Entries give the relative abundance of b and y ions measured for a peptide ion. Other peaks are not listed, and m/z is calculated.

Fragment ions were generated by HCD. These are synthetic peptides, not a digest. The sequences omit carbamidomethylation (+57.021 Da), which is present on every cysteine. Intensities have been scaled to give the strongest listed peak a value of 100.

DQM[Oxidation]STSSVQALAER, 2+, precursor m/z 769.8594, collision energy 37
175.12  63 y1 / 244.09  97 b2 / 304.16  19 y2 / 375.20  55 y3 /
391.13  42 b3 / 478.16  5 b4 / 488.28  32 y4 / 559.32  47 y5 /
579.21  1 b5 / 687.38  62 y6 / 786.45  36 y7 / 873.48  58 y8 /
960.51  100 y9 / 1061.56  52 y10 / 1148.59  79 y11 / 1295.63  5 y12

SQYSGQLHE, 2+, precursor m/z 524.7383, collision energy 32
216.10  100 b2 / 285.12  65 y2 / 335.66  2 y6^2 / 379.16  7 b3 /
398.20  17 y3 / 526.26  3 y4 / 583.28  25 y5 / 670.32  56 y6 /
833.38  100 y7

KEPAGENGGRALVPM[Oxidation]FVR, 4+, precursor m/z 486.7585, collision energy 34
175.12  38 y1 / 258.14  13 b2 / 274.19  11 y2 / 333.18  100 y5^2 /
355.20  5 b3 / 421.26  52 y3 / 426.23  7 b4 / 427.23  2 b13^3 /
483.26  19 b5 / 498.75  5 b10^2 / 534.27  31 b11^2 / 562.96  3 y16^3 /
568.29  34 y4 / 581.33  3 y10^2 / 590.81  76 b12^2 / 609.84  11 y11^2 /
612.30  9 b6 / 640.34  48 b13^2 / 665.34  64 y5 / 666.86  13 y12^2 /
759.90  5 y14^2 / 764.41  8 y6 / 795.41  5 y15^2

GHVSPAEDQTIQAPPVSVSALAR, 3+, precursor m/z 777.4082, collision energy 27
175.12  1 y1 / 195.09  4 b2 / 294.16  4 b3 / 381.19  4 b4 /
397.18  2 b8^2 / 450.27  5 y9^2 / 461.21  2 b9^2 / 498.80  100 y10^2 /
511.73  12 b10^2 / 517.31  3 y5 / 534.31  3 y11^2 / 549.28  2 b6 /
568.27  5 b11^2 / 616.38  2 y6 / 632.30  8 b12^2 / 667.82  20 b13^2 /
678.32  6 b7 / 703.41  7 y7 / 716.35  1 b14^2 / 793.35  3 b8 /
802.48  2 y8 / 899.53  16 y9 / 921.41  6 b9 / 996.58  82 y10 /
1022.45  13 b10 / 1067.62  17 y11 / 1135.54  8 b11 / 1195.68  18 y12 /
1263.60  4 b12 / 1308.76  2 y13 / 1334.63  20 b13

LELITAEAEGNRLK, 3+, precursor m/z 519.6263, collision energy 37
147.11  6 y1 / 243.13  100 b2 / 260.20  2 y2 / 294.18  2 y5^2 /
356.22  12 b3 / 394.22  11 y7^2 / 416.30  4 y3 / 458.75  10 y8^2 /
494.26  15 y9^2 / 530.34  4 y4 / 544.79  38 y10^2 / 570.35  6 b5 /
587.36  51 y5 / 601.33  12 y11^2 / 657.87  8 y12^2 / 716.40  37 y6 /
722.39  4 y13^2 / 787.44  70 y7 / 916.48  51 y8 / 970.51  5 b9 /
987.52  45 y9 / 1088.57  72 y10 / 1201.65  5 y11

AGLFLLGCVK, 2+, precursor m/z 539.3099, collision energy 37
129.07  8 b2 / 147.11  21 y1 / 242.15  63 b3 / 246.18  21 y2 /
389.22  14 b4 / 406.21  19 y3 / 463.23  95 y4 / 502.30  4 b5 /
576.32  100 y5 / 689.40  88 y6 / 836.47  59 y7 / 949.55  3 y8 /
1006.58  5 y9

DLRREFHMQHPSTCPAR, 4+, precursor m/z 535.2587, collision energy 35
172.11  3 y3^2 / 175.12  30 y1 / 229.12  2 b2 / 246.16  3 y2 /
252.12  2 y4^2 / 271.16  1 b4^2 / 302.65  1 y5^2 / 335.69  4 b5^2 /
343.21  37 y3 / 385.22  2 b3 / 394.69  100 y7^2 / 405.20  3 b9^3 /
409.22  2 b6^2 / 441.20  1 y11^3 / 450.89  5 b10^3 / 463.22  3 y8^2 /
477.75  13 b7^2 / 483.24  2 b11^3 / 503.24  27 y4 / 512.25  9 b12^3 /
527.25  3 y9^2 / 541.32  2 b4 / 543.27  22 b8^2 / 545.93  2 b13^3 /
604.29  68 y5 / 607.30  78 b9^2 / 655.31  6 b16^3 / 675.83  85 b10^2 /
691.32  66 y6 / 788.37  29 y7 / 1213.59  1 b9

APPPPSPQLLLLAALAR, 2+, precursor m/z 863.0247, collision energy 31
169.10  35 b2 / 175.12  5 y1 / 266.15  17 b3 / 363.20  6 b4 /
430.28  2 y4 / 501.31  3 y5 / 547.29  2 b6 / 589.88  8 y11^2 /
614.40  4 y6 / 681.93  6 y13^2 / 727.48  4 y7 / 730.45  100 y14^2 /
778.98  93 y15^2 / 827.51  43 y16^2 / 840.57  6 y8 / 953.65  3 y9 /
1178.76  15 y11 / 1265.79  4 y12 / 1362.85  23 y13 / 1459.90  32 y14 /
1556.95  37 y15

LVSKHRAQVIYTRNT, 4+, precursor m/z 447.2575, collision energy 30
120.07  3 y1 / 213.16  11 b2 / 234.11  1 y2 / 300.19  1 b3 /
307.52  5 b8^3 / 327.66  3 y5^2 / 340.54  3 b9^3 / 361.23  1 b6^2 /
396.75  1 b7^2 / 460.77  61 b8^2 / 491.26  50 y4 / 510.31  100 b9^2 /
518.31  1 b13^3 / 525.29  4 y13^3 / 556.32  2 b14^3 / 558.31  4 y14^3 /
566.85  19 b10^2 / 648.38  2 b11^2 / 654.32  91 y5 / 679.87  5 y11^2 /
767.40  4 y6 / 920.54  4 b8 / 1019.61  1 b9

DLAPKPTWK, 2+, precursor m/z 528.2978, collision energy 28
147.11  10 y1 / 229.12  77 b2 / 300.16  23 b3 / 330.20  2 y5^2 /
333.19  4 y2 / 378.72  41 y6^2 / 414.24  61 y7^2 / 470.78  17 y8^2 /
531.29  27 y4 / 659.39  5 y5 / 723.40  2 b7 / 756.44  100 y6 /
827.48  27 y7 / 909.48  3 b8

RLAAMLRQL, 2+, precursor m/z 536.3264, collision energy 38
132.10  15 y1 / 260.16  8 y2 / 270.19  5 b2 / 341.23  6 b3 /
406.75  74 b7^2 / 412.27  28 b4 / 416.26  28 y3 / 470.78  10 b8^2 /
529.35  8 y4 / 543.31  100 b5 / 656.39  63 b6 / 660.39  12 y5 /
731.42  25 y6 / 802.46  82 y7 / 812.49  6 b7 / 915.54  54 y8

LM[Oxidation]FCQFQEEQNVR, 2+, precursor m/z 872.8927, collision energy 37
175.12  54 y1 / 261.13  74 b2 / 274.19  16 y2 / 388.23  26 y3 /
408.20  22 b3 / 516.29  41 y4 / 568.23  3 b4 / 645.33  52 y5 /
774.37  53 y6 / 902.43  71 y7 / 1049.50  100 y8 / 1177.56  49 y9 /
1337.59  40 y10 / 1484.66  45 y11

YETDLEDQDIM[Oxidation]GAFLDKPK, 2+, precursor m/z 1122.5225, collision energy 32
147.11  8 y1 / 244.17  95 y2 / 293.11  100 b2 / 372.26  69 y3 /
394.16  10 b3 / 487.29  36 y4 / 509.19  51 b4 / 600.37  33 y5 /
622.27  26 b5 / 747.44  31 y6 / 751.31  13 b6 / 818.48  8 y7 /
866.34  13 b7 / 868.43  13 y15^2 / 875.50  49 y8 / 1022.53  33 y9 /
1135.62  28 y10 / 1250.64  23 y11 / 1378.70  13 y12 / 1493.73  21 y13